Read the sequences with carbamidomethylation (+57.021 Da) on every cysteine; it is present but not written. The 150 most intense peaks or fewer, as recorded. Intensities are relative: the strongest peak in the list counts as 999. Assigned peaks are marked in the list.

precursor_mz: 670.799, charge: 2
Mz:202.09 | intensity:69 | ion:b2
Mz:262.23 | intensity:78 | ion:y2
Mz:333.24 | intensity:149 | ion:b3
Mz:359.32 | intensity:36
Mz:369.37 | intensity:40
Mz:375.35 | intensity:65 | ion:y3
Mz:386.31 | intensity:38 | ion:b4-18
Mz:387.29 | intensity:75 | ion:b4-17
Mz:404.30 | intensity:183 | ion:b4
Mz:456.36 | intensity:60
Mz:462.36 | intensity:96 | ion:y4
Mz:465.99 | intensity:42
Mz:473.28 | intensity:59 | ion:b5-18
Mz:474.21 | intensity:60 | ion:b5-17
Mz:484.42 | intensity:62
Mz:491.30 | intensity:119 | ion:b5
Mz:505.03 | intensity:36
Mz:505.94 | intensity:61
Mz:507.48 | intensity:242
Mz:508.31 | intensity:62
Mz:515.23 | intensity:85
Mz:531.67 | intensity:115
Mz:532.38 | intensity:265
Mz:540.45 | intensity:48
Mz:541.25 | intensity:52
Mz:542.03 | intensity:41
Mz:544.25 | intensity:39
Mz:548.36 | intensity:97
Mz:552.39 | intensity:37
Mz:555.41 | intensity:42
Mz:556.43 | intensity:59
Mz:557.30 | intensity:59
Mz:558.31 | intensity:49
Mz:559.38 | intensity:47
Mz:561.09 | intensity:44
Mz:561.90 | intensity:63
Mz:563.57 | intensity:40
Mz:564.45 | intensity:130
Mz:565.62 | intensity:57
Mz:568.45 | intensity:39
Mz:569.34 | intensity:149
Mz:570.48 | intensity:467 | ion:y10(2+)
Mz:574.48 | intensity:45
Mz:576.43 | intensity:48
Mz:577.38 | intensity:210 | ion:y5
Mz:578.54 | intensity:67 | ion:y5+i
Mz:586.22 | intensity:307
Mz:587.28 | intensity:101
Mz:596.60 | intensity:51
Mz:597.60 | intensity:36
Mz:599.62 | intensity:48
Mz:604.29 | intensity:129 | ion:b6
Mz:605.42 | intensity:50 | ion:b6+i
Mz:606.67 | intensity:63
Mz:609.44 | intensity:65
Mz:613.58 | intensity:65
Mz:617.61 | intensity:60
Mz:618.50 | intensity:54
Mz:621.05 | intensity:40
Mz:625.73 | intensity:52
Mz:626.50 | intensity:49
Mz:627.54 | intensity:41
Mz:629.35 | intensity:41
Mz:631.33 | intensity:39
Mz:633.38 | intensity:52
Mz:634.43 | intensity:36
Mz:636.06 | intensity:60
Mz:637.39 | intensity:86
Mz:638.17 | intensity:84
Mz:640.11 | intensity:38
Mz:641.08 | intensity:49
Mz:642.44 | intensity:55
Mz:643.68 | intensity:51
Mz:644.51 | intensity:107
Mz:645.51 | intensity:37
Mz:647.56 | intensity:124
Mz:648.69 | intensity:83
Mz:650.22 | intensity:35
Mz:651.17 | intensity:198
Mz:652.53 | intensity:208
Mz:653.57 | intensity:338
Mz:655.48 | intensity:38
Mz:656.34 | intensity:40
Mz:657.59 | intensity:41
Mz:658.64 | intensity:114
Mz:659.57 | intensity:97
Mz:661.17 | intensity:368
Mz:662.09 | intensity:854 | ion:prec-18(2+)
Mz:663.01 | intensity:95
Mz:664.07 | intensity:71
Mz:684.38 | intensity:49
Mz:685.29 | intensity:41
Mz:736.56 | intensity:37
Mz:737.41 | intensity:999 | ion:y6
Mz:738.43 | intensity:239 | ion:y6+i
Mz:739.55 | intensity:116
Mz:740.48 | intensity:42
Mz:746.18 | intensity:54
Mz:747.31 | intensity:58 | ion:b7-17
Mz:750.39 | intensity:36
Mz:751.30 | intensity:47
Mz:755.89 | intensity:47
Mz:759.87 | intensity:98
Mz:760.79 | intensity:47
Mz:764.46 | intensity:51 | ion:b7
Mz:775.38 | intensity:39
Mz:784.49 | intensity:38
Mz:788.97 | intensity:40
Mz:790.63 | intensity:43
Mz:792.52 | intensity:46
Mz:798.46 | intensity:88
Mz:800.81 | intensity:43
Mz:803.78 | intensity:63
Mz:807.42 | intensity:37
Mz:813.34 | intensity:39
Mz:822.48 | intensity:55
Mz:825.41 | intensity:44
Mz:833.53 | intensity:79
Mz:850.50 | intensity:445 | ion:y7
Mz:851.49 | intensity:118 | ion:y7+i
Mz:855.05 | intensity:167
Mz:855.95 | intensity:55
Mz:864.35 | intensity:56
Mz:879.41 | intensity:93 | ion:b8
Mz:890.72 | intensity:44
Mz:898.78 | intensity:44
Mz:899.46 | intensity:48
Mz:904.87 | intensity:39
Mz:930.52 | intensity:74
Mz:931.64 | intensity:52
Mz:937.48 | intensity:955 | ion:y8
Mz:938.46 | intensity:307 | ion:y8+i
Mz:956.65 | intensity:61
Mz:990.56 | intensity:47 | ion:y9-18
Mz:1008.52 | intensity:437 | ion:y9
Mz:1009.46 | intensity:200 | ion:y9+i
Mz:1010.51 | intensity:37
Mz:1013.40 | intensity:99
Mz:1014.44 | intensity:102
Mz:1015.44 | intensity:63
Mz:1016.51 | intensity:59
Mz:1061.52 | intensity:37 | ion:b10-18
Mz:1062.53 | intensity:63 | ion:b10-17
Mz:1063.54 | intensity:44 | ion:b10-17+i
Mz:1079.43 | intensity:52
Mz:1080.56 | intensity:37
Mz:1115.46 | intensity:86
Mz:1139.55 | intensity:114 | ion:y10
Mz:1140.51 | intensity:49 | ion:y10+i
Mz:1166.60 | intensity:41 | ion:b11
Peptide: SNMASICDSLSR [confident]
PTMs: only the fixed ones
Monoisotopic mass: 1339.5860 Da
Backbone bonds with an ion: 10 of 11

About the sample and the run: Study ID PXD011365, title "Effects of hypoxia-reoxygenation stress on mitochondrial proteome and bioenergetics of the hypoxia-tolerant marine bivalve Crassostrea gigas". This sample is of Magallana gigas origin. Digestion: trypsin. Fragment m/z values are accurate only to about 0.5.